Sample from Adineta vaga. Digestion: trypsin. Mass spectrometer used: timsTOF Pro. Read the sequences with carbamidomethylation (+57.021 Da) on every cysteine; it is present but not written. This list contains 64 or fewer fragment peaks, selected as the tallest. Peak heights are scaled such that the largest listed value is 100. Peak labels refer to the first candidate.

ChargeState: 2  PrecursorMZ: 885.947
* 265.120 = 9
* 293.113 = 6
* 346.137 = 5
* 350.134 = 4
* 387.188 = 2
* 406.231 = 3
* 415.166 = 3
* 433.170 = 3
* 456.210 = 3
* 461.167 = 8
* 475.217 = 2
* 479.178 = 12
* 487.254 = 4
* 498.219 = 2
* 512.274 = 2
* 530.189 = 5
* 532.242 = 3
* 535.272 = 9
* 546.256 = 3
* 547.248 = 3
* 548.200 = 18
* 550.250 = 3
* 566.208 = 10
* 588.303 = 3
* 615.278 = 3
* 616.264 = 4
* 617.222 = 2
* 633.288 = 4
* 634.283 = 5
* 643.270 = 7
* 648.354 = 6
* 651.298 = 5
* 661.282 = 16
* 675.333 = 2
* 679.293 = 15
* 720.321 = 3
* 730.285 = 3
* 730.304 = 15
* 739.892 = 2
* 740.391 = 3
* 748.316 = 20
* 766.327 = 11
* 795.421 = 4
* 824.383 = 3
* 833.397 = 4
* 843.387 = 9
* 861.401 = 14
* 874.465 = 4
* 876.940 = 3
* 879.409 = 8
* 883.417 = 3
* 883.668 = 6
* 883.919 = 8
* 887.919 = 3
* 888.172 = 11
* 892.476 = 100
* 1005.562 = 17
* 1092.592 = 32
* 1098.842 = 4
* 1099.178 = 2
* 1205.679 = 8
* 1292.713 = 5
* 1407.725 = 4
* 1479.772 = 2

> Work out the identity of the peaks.
892.476 [y8]; 1092.592 [y10]; 748.316 [b7-H2O]; 548.200 [b5-H2O]; 1005.562 [y9]; 661.282 [b6-H2O]; 679.293 [b6]; 861.401 [b8-H2O]; 479.178 [b4]; 766.327 [b7]; 566.208 [b5]; 265.120 [a2]; 535.272 [y5]; 1205.679 [y11]; 879.409 [b8]; 461.167 [b4-H2O]; 648.354 [y6]; 293.113 [b2]; 346.137 [b3-H2O]; 651.298 [a6]; 1292.713 [y12]; 874.465 [y8-H2O]; 1407.725 [y13]; 795.421 [y7]; 487.254 [internal PFLE]; 350.134 [internal YAD]; 588.303 [internal PFLET]; 406.231 [y4]; 876.940 [precursor-H2O 2+]; 740.391 [y14 2+ isotope]; 387.188 [internal ADSL]; 675.333 [internal PFLETS]; 739.892 [y14 2+]

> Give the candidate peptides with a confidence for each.
EYADSLSIPFLETSAK
Estimated confidence: 0.99
Also possible: -

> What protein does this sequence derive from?
Uncharacterized protein (EDS130_LOCUS12722, A0A814JF98, Adineta ricciae), residues 138 to 153 (not unique: other genes encoding it, 5).

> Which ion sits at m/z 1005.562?
m/z 1005.562 is y9: the last 9 residues (IPFLETSAK), charge 1+.